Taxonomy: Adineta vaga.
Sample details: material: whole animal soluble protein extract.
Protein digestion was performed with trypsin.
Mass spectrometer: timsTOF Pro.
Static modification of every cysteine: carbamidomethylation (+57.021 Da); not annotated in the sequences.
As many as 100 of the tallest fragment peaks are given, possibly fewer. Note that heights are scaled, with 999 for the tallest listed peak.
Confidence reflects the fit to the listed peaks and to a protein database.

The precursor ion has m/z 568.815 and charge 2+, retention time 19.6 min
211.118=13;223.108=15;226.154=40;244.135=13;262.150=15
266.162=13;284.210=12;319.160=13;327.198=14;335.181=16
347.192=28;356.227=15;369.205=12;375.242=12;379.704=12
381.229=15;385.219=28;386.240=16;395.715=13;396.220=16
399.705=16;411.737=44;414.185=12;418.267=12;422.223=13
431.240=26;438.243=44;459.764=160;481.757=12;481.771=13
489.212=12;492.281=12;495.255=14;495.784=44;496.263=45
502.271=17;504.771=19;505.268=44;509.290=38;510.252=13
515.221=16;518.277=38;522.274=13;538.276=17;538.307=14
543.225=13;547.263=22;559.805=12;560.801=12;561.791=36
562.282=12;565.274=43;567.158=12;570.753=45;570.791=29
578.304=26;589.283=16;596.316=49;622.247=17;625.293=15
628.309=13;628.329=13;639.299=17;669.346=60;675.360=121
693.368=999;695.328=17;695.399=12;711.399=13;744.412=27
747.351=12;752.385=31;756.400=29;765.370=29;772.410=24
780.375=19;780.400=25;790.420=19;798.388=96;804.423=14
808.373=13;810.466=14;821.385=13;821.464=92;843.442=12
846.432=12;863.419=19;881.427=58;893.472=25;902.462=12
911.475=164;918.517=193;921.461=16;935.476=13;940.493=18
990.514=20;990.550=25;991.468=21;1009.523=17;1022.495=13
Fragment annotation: internal PK = 226.154, b_5-H2O²⁺ = 262.150, y_2-H2O = 266.162, y_7²⁺ = 347.192, y_3 = 381.229, y_4 = 438.243, y_9²⁺ = 459.764, y_5 = 509.290, internal PSAGPH = 547.263, parent-H2O²⁺ = 559.805, y_6-H2O = 578.304, y_6 = 596.316, y_7-H2O = 675.360, y_7 = 693.368, b_8 = 756.400, y_8-NH3 = 804.423, y_8 = 821.464, y_9 = 918.517, b_10 = 990.514
First choice: FAPKPSAGPHK - firm
Elemental formula: C53H81N15O13
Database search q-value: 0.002
Cleavage: one end was not made by the enzyme
Order not shown by the fragments: F1-A2, P9-H10